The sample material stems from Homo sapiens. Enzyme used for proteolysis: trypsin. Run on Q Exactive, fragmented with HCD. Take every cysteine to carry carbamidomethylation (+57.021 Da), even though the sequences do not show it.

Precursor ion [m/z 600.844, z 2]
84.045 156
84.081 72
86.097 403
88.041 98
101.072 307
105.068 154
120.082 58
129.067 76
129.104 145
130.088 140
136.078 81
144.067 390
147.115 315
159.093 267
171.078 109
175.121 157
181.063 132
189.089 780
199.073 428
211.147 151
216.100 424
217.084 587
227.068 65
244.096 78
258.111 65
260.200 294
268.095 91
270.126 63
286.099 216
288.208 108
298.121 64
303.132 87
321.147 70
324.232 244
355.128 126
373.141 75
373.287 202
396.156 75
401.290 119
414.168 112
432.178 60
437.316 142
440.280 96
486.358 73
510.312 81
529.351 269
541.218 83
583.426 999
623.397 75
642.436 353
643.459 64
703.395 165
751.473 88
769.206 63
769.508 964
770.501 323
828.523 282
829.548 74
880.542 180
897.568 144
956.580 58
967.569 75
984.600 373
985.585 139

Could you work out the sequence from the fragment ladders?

Since the precursor at m/z 600.844 has charge 2+, its neutral mass is 1199.673 Da.

Beginning at water plus a proton (19.018), read the y ions from the C-terminus:
y1 147.115: +128.097 = K
y2 260.200: +113.085 = L/I
y3 373.287: +113.087 = L/I
y5 583.426: +210.139 = a gap consistent with L/I + P
y6 769.508: +186.082 = W
y7 897.568: +128.060 = Q
y8 984.600: +87.032 = S
Delta mass, final y ion to intact peptide (MH+): 216.08 = a gap consistent with D + T, or E + S

b ions in order from the N-terminus, measured from a proton (1.007):
b2 217.084: +216.077 = a gap consistent with D + T, or E + S
b4 432.178: +215.094 = a gap consistent with N + T, or Q + S

Result: [gap 216.077]SQW[gap 210.139]LLK, incomplete where a mass is shown. L is written for L/I.

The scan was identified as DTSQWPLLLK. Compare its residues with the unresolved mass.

216.077: DT, 216.075 by calculation
210.139: PL, 210.137 by calculation
Whole peptide: calculated 1199.655 Da, measured 1199.673.

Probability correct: 99%
Assignments: 147.115 [y1 +K]; 260.200 [y2 +L]; 373.287 [y3 +L]; 583.426 [y5 +PL]; 769.508 [y6 +W]; 897.568 [y7 +Q]; 984.600 [y8 +S]; 217.084 [b2 +DT]; 432.178 [b4 +SQ]; 129.104 [y1-H2O]; 130.088 [y1-NH3]; 880.542 [y7-NH3]; 967.569 [y8-NH3]; 199.073 [b2-H2O]; 414.168 [b4-H2O]; 88.041 [a1]; 189.089 [a2]; 211.147 [internal-PL]; 216.100 [internal-SQ]; 324.232 [internal-PLL]; 437.316 [internal-PLLL]; 510.312 [internal-WPLL]; 84.045 [immonium Q-NH3]; 84.081 [immonium K-NH3]; 86.097 [immonium L/I]; 101.072 [immonium Q]; 159.093 [immonium W]